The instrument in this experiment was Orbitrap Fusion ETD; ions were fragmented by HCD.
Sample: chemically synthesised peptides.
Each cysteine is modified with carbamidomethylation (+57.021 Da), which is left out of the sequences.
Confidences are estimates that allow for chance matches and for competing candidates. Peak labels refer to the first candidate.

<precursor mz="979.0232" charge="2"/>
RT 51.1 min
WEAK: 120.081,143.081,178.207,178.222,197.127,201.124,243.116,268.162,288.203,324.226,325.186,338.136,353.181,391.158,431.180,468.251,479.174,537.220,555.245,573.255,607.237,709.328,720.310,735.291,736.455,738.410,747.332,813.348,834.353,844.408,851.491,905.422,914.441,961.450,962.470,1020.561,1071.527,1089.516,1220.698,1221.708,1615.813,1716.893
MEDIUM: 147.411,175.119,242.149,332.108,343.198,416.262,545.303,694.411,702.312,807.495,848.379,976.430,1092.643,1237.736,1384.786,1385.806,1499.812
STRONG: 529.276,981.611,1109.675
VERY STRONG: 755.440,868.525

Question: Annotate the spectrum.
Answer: 175.12 y_1 +R; 288.20 y_2 +L; 416.26 y_3 +Q; 545.30 y_4 +E; 755.44 y_6 +PI; 868.53 y_7 +L; 981.61 y_8 +I; 1109.68 y_9 +Q; 1237.74 y_10 +Q; 1384.79 y_11 +F; 1499.81 y_12 +D; 143.08 b_2 +AA; 242.15 b_3 +V; 343.20 b_4 +T; 573.26 b_6 +DD; 720.31 b_7 +F; 848.38 b_8 +Q; 976.43 b_9 +Q; 1089.52 b_10 +I; 738.41 y_6-NH3; 851.49 y_7-NH3; 1092.64 y_9-NH3; 1220.70 y_10-NH3; 325.19 b_4-H2O; 555.25 b_6-H2O; 702.31 b_7-H2O; 1071.53 b_10-H2O; 201.12 internal-VT; 324.23 internal-ILP; 332.11 internal-TDD; 391.16 internal-DFQ; 431.18 internal-VTDD; 468.25 internal-PIEQ; 479.17 internal-TDDF; 120.08 F immonium; 1221.71 y_10-NH3 iso1; 1385.81 y_11 iso1

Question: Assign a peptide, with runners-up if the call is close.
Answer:
1) AAVTDDFQQILPIEQLR	0.99